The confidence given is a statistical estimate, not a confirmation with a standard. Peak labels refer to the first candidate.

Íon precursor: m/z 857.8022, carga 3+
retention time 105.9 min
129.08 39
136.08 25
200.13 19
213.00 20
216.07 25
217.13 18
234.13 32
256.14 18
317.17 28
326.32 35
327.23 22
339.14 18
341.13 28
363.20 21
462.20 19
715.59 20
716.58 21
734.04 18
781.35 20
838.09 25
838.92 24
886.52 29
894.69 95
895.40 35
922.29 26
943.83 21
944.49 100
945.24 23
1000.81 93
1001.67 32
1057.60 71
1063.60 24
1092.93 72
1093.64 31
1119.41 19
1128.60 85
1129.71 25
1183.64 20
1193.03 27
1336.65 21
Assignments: y16²⁺ = 944.49, y15²⁺ = 894.69, y17²⁺ = 1000.81, y20²⁺ = 1128.60, y19²⁺ = 1092.93, y1-H2O = 129.08, y2 = 234.13, b3 = 317.17, y14²⁺ = 838.09, y2-H2O = 216.07, y3 = 363.20, y21-NH3²⁺ or y21-H2O²⁺ = 1183.64, y13²⁺ = 781.35, y20-H2O²⁺ = 1119.41, y4 = 462.20
Putative IDs:
1) TSQAALLVLLEQELIERSDVESK (confidence 0.50)
2) TSQAALLVLLEQEIIERSDVESK (confidence 0.50)
The sequence fits with Ile and with Leu.
Measured neutral mass: 2570.385 Da

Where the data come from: Species sampled: Xenopus laevis. The sample: material: egg extract; extract: biotinylated H3.3 N-terminal tail peptide pull-down, streptavidin beads. Proteins were cut into peptides with trypsin. Fragmentation was carried out by HCD, with Orbitrap Fusion as the instrument. Fragment masses are of low resolution, good to about 0.5 m/z.